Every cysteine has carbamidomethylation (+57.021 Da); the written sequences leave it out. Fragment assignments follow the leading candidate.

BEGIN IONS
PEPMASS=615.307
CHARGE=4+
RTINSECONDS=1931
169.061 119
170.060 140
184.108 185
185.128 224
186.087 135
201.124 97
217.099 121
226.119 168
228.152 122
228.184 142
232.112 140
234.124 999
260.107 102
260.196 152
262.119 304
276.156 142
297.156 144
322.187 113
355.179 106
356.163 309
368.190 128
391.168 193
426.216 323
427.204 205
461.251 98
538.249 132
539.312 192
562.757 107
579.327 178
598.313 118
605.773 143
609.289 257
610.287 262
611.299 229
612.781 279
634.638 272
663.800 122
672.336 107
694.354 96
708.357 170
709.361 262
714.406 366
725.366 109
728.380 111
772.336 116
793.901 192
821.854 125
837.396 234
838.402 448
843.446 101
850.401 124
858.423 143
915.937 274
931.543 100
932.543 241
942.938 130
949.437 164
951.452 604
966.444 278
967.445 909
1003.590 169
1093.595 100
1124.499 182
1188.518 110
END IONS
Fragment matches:
  260.20 y2 +LK
  714.41 y6
  843.45 y7 +E
  1093.60 y9 +HL
  793.90 y13++
  858.42 y14++ +E
  915.94 y15++ +D
  951.45 y16++ +A
  634.64 y16+++
  672.34 y17+++ +I
  260.11 b2 +QM
  942.94 y16-NH3++
  355.18 b3-H2O
  356.16 b3-NH3
  426.22 b4-H2O
  427.20 b4-NH3
  725.37 b7-H2O
  232.11 a2
Call: QMIAIADENQNHHLEPEEVLK [99%]
Chemical formula: C105H168N30O36S
Monoisotopic mass: 2457.1958 Da
Share of listed intensity explained: 28%
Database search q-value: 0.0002
Neutral mass: 2457.199 Da
Order taken from the database: Q1-M2, I3-A4, N9-H12, H13-L14, P16-V19, L20-K21
Probable second peptide in the scan: NFEEVAFDEK (2+, m/z 614.28): b2 262.12, y2 276.16, y4 538.25, y5 609.29, y6 708.36, y7 837.40, y8 966.44

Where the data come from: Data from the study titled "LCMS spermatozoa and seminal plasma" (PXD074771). The material is from Equus caballus. Sample details: material: seminal plasma. The enzyme used for digestion was trypsin. The measurements used Q Exactive HF as the mass spectrometer and HCD for fragmentation.